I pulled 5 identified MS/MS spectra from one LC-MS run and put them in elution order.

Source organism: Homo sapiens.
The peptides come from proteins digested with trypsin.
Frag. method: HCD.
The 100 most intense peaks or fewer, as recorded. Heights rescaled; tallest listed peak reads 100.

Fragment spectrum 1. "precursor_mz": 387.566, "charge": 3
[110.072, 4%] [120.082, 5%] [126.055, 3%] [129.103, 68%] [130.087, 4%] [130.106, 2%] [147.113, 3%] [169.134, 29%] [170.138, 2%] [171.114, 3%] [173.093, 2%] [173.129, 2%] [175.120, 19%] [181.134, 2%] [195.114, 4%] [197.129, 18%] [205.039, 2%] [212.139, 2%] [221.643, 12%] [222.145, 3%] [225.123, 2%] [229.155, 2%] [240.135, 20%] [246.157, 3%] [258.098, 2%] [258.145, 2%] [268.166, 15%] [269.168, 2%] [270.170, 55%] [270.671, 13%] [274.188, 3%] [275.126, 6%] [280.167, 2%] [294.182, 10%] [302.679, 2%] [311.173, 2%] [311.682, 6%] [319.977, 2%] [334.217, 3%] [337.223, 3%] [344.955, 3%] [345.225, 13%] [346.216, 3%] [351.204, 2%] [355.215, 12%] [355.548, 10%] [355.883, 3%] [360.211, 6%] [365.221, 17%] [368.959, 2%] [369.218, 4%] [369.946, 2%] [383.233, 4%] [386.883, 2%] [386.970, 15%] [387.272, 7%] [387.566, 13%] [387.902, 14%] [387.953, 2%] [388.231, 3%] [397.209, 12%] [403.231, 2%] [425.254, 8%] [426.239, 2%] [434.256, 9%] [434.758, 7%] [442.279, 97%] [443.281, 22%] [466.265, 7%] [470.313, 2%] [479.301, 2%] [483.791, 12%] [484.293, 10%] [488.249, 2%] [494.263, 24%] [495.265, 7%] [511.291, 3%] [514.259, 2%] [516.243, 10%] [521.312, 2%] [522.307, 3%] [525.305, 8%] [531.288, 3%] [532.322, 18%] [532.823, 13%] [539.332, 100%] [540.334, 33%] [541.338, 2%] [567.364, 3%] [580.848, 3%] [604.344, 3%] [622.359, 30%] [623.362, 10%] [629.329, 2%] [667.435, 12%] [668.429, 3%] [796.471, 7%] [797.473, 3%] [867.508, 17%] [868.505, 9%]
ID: PPVAEKPPVAR (0.99)
Formula: C53H89N15O14
Cleavages seen: 10 of 10
Source protein: NHS-like protein 2 (NHSL2, Q5HYW2)
Peak annotations: 539.332 y5, 442.279 y4, 270.170 y5++, 540.334 y5 13C, 622.359 b6, 169.134 internal PV-CO, 494.263 b5, 443.281 y4 13C, 240.135 internal EK-H2O, 175.120 y1, 197.129 internal PV, 532.322 y10++, 867.508 y8, 365.221 b4, 268.166 internal PVA, 387.902 precursor+++ 13C, 532.823 y10++ 13C, 345.225 y3, 387.566 precursor+++, 270.671 y5++ 13C, 483.791 y9++, 397.209 internal PVAE, 355.215 y10+++, 221.643 y4++, 355.548 y10+++ 13C, 623.362 b6 13C, 484.293 y9++ 13C, 294.182 b3, 868.505 y8 13C, 434.256 y8++, 525.305 internal PVAEK, 425.254 y4-NH3, 466.265 a5, 434.758 y8++ 13C, 495.265 b5 13C, 796.471 y7, 360.211 b7++, 311.682 b6++, 195.114 b2, 246.157 y2, 334.217 y6++, 337.223 a4, 604.344 b6-H2O, 355.883 y10+++ 13C2, 222.145 y4++ 13C, 797.473 y7 13C, 522.307 y5-NH3, 580.848 precursor++, 171.114 internal VA, 351.204 b7-H2O++, 541.338 y5 13C2, 258.145 internal EK, 170.138 internal PV-CO 13C, 426.239 internal AEKP, 269.168 internal PVA 13C, 302.679 b6-H2O++

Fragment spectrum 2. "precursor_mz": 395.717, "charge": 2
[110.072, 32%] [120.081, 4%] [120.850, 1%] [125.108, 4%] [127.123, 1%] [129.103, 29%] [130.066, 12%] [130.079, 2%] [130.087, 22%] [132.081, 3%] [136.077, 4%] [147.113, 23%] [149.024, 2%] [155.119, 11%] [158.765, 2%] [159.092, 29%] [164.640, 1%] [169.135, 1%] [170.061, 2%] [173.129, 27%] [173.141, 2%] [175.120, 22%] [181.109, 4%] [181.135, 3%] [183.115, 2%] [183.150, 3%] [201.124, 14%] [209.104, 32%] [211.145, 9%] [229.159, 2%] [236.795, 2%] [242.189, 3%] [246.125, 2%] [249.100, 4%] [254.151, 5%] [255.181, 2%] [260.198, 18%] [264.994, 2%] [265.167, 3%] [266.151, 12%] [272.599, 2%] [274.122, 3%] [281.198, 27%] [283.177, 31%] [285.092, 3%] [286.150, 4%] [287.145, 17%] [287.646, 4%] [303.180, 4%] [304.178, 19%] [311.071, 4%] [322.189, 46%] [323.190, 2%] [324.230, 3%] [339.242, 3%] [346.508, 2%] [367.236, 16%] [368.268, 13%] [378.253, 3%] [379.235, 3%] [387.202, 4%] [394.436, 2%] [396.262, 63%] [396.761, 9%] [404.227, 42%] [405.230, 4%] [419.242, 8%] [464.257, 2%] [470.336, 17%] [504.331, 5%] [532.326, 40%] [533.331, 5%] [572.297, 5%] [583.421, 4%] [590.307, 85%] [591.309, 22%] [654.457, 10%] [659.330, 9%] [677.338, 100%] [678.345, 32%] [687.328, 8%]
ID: LSWTQR (0.98)
Formula: C35H55N11O10
Cleavages seen: 5 of 5
Source protein: Sialic acid-binding Ig-like lectin 10 (SIGLEC10, Q96LC7)
Peak annotations: 677.338 y5, 590.307 y4, 404.227 y3, 678.345 y5 13C, 159.092 imm. W, 173.129 a2, 175.120 y1, 591.309 y4 13C, 287.145 y4-NH3++, 201.124 b2, 659.330 y5-H2O, 572.297 y4-H2O, 303.180 y2, 405.230 y3 13C, 286.150 y2-NH3, 387.202 b3, 287.646 y4-NH3++ 13C, 274.122 internal SW, 246.125 internal SW-CO, 183.115 b2-H2O

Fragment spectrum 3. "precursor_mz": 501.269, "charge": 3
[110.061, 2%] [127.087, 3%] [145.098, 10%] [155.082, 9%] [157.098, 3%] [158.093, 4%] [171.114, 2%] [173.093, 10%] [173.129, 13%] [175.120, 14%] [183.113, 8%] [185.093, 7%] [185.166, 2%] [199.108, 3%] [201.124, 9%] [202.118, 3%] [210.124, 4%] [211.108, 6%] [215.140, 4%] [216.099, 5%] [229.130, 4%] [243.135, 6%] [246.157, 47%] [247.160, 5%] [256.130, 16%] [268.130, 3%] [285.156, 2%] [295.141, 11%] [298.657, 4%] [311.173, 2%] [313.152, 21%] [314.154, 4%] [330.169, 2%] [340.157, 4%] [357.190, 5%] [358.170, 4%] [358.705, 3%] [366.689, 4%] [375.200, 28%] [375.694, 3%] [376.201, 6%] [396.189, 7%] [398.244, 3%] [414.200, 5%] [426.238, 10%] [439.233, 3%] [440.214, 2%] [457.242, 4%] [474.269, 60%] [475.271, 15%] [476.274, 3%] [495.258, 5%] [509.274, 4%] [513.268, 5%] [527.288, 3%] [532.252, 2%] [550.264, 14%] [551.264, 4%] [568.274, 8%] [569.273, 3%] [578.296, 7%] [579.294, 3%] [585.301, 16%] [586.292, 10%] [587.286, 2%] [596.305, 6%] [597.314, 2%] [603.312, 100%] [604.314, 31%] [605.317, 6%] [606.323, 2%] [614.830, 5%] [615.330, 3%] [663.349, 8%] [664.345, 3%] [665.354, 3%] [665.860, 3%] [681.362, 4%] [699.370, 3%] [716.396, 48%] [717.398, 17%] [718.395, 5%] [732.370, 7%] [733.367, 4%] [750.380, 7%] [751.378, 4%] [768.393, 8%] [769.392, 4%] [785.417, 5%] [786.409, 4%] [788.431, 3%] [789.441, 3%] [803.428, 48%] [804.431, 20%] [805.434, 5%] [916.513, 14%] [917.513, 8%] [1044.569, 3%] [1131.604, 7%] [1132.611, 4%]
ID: ATTPSQLSIEVEAR (0.99)
Formula: C63H108N18O24
Cleavages seen: 12 of 13
Source protein: NHS-like protein 2 (NHSL2, Q5HYW2)
Peak annotations: 603.312 y5, 474.269 y4, 716.396 y6, 803.428 y7, 246.157 y2, 604.314 y5 13C, 375.200 y3, 313.152 internal PSQ, 804.431 y7 13C, 717.398 y6 13C, 256.130 b3-H2O, 585.301 y5-H2O, 475.271 y4 13C, 916.513 y8, 175.120 y1, 173.129 internal LS-CO, 295.141 internal PSQ-H2O, 426.238 internal PSQL, 145.098 a2, 173.093 b2, 201.124 internal LS, 155.082 b2-H2O, 183.113 internal LS-H2O, 568.274 b6-H2O, 768.393 b8-H2O, 917.513 y8 13C, 185.093 internal PS, 1131.604 y10, 605.317 y5 13C2, 376.201 y3 13C, 243.135 internal IE, 805.434 y7 13C2, 216.099 internal SQ, 247.160 y2 13C, 357.190 y3-H2O, 614.830 y11++, 785.417 y7-H2O, 718.395 y6 13C2, 513.268 internal PSQLS, 414.200 internal TPSQ, 215.140 internal IE-CO, 786.409 b8, 158.093 y1-NH3, 1132.611 y10 13C, 769.392 b8-H2O 13C, 229.130 y2-NH3, 457.242 y4-NH3, 314.154 internal PSQ 13C, 681.362 b7-H2O, 358.170 y3-NH3, 1044.569 y9, 569.273 b6-H2O 13C, 199.108 internal TP, 615.330 y11++ 13C, 358.705 y6++, 476.274 y4 13C2, 157.098 internal PS-CO, 699.370 b7, 606.323 y5 13C3, 440.214 b5-H2O, 330.169 internal SIE, 171.114 internal TP-CO

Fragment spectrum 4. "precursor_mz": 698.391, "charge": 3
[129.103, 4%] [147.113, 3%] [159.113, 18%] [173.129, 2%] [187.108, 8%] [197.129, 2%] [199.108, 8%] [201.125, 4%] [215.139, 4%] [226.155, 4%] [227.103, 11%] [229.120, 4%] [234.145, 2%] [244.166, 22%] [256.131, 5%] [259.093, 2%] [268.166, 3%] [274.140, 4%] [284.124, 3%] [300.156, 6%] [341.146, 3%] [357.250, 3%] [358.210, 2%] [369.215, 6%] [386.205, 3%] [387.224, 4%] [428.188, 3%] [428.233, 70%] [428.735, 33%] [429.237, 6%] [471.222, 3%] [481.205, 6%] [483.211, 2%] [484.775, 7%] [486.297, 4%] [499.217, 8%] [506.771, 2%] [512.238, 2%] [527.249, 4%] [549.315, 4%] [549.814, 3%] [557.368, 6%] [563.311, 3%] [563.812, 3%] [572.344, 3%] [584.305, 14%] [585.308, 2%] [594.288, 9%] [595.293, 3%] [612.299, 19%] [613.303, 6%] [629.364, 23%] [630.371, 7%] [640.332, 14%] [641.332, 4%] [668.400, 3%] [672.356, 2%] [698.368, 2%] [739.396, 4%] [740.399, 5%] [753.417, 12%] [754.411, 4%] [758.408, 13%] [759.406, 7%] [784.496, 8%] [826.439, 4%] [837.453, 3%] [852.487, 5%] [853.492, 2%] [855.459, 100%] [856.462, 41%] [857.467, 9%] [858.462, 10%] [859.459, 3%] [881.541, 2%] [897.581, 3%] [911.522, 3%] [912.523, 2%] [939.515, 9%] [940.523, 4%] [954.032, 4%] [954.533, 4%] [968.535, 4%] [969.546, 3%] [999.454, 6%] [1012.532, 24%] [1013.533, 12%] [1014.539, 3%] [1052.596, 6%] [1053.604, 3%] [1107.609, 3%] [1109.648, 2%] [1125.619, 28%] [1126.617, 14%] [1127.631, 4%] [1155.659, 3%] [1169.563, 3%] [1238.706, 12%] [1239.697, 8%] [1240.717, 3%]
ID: SVSLVKDEPGLLPEGGSALPK (0.99)
Formula: C93H157N23O31
Cleavages seen: 15 of 20
Source protein: NHS-like protein 2 (NHSL2, Q5HYW2)
Peak annotations: 855.459 y9, 428.233 y9++, 856.462 y9 13C, 428.735 y9++ 13C, 1125.619 b11, 1012.532 b10, 629.364 y7, 244.166 y2, 159.113 a2, 1126.617 b11 13C, 758.408 y8, 1013.533 b10 13C, 1238.706 b12, 227.103 internal EP, 858.462 b8, 857.467 y9 13C2, 187.108 b2, 199.108 internal EP-CO, 499.217 internal PEGGSA, 630.371 y7 13C, 484.775 y10++, 759.406 y8 13C, 429.237 y9++ 13C2, 369.215 b4-H2O, 256.131 b3-H2O, 740.399 y15++, 968.535 y10, 129.103 y1-H2O, 226.155 y2-H2O, 954.032 y19++, 201.125 internal SL, 486.297 b5, 387.224 b4, 274.140 b3, 954.533 y19++ 13C, 563.812 b11++ 13C, 1107.609 b11-H2O, 284.124 internal EPG, 969.546 y10 13C, 563.311 b11++, 341.146 internal PEGG, 1014.539 b10 13C2, 859.459 b8 13C, 572.344 y6, 357.250 y3, 268.166 internal PGL, 837.453 y9-H2O, 147.113 y1, 173.129 internal SL-CO, 506.771 b10++

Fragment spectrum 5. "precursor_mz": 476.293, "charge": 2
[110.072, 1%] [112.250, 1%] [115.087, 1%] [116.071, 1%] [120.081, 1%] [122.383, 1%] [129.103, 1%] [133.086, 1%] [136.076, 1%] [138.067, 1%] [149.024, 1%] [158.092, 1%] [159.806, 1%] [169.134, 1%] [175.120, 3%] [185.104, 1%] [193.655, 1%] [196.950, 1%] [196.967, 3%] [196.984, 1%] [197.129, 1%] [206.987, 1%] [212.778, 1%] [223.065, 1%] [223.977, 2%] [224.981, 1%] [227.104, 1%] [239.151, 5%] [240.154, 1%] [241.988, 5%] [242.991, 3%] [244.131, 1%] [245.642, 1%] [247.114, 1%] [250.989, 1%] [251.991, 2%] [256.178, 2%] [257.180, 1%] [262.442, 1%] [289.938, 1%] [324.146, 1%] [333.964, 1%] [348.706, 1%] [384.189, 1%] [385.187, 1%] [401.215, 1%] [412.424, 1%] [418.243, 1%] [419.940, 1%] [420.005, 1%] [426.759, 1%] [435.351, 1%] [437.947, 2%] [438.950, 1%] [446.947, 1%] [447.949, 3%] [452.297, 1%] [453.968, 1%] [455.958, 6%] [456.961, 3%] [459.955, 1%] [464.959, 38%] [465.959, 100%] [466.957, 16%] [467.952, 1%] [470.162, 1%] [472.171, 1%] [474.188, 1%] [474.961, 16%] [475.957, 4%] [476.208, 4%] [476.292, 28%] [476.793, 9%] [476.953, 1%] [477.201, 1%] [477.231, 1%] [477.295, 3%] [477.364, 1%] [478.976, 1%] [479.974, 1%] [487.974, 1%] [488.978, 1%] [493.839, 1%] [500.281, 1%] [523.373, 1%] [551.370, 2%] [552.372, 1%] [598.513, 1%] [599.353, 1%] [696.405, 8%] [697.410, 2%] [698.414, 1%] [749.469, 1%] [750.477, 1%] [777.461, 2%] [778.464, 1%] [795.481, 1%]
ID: VRPVVPER (0.90)
Formula: C42H74N14O11
Cleavages seen: 6 of 7
Source protein: NHS-like protein 2 (NHSL2, Q5HYW2)
Peak annotations: 476.292 precursor++, 476.793 precursor++ 13C, 696.405 y6, 239.151 b2-NH3, 175.120 y1, 256.178 b2, 697.410 y6 13C, 777.461 b7, 551.370 b5, 348.706 y6++, 384.189 y3-NH3, 749.469 a7, 778.464 b7 13C, 523.373 a5, 401.215 y3, 240.154 b2-NH3 13C, 698.414 y6 13C2, 750.477 a7 13C, 500.281 y4, 552.372 b5 13C, 452.297 b4, 599.353 y5, 426.759 y7++, 257.180 b2 13C, 158.092 y1-NH3, 418.243 y7-NH3++